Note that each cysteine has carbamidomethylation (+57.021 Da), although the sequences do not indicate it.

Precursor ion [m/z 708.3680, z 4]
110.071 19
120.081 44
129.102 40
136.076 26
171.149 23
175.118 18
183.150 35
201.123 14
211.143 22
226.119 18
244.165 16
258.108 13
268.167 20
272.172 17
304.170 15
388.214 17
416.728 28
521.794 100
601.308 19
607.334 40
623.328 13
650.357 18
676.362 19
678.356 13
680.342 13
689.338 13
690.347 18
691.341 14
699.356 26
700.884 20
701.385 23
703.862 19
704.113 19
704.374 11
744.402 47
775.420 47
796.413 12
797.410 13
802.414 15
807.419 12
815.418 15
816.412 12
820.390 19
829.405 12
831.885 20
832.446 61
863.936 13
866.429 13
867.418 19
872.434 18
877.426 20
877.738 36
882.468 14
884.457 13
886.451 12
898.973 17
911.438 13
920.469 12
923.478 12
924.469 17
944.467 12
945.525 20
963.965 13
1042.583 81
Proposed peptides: {"QELNKSLQECLSTGSLPLGPAPHTPR": "90%"}
PTMs: only the fixed ones
Monoisotopic mass: 2829.4443 Da
Precursor error: -0.5 ppm
Backbone bonds with an ion: 12 of 25
Neutral mass: 2829.443 Da
Residues the ladder does not order: Q1-E2, L3-L11, G14-L16, P22-T24
Peak identities:
- y1, 175.118
- y2, 272.172
- y5, 607.334
- y5++, 304.170
- y6, 678.356
- y7, 775.420
- y7++, 388.214
- y8, 832.446
- y8++, 416.728
- y9, 945.525
- y10, 1042.583
- y10++, 521.794
- y13++, 650.357
- y14++, 700.884
- y15++, 744.402
- b2, 258.108
- y8-NH3, 815.418
- y17-NH3++, 872.434
- b7-NH3, 796.413
- b8-H2O, 923.478
- b8-NH3, 924.469
- b15-H2O++, 829.405
- p-H2O++++, 703.862
- p-NH3++++, 704.113
- internal-LP-CO, 183.150
- internal-SL, 201.123
- internal-LP, 211.143
- internal-GPA, 226.119
- internal-PLG, 268.167
- internal-PAPHTP, 601.308
- immonium H, 110.071
- y14++ isotope, 701.385
- b7-NH3 isotope, 797.410

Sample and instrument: Conditions of this sample: run type: standard. Fragmentation by HCD. These are synthetic peptides, not a digest.